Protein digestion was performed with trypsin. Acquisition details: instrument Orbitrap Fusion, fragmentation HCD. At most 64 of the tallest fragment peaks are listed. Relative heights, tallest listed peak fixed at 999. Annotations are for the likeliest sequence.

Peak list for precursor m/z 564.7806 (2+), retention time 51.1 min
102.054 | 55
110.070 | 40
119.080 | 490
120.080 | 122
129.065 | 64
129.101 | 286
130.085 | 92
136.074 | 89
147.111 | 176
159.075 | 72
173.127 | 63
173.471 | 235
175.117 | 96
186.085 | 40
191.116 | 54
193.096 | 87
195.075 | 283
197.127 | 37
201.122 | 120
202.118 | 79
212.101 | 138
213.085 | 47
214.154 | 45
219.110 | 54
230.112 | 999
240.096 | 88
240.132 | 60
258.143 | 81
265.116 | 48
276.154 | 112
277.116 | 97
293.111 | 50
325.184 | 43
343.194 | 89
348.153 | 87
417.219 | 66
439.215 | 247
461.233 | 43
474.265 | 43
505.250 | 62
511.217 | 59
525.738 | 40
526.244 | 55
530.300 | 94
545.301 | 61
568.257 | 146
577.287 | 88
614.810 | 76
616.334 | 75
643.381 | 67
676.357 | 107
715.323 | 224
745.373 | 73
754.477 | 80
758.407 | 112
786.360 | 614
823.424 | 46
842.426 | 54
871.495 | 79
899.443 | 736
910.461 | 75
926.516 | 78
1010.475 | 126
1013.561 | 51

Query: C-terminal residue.
K (lysine).

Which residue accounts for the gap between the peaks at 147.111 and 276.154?
A gap of 129.043 fits glutamate (E), residue mass 129.043.

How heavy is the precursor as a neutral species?
Taking the proton mass 1.00728 off the m/z and then multiplying by 2 gives 1127.547 Da.

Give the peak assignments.
147.11: y1 +K
276.15: y2 +E
439.22: y3 +Y
568.26: y4 +E
715.32: y5 +F
786.36: y6 +A
899.44: y7 +I
230.11: b2 +TQ
343.19: b3 +I
129.10: y1-H2O
130.09: y1-NH3
258.14: y2-H2O
1010.48: y8-NH3
505.25: y8-H2O++
212.10: b2-H2O
213.09: b2-NH3
325.18: b3-H2O
202.12: a2
191.12: int. AF-CO
219.11: int. AF
265.12: int. EY-CO
277.12: int. FE
293.11: int. EY
348.15: int. AFE
461.23: int. IAFE
511.22: int. AFEY
102.05: immonium E
120.08: immonium F
136.07: immonium Y

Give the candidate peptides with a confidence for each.
TQIAFEYEK
Estimated probability: 0.99
Probably mixed in: DATDDKVTVEAAEAVR (3+), giving y1 175.12, y4 474.27, y5 545.30, y6 616.33, y7 745.37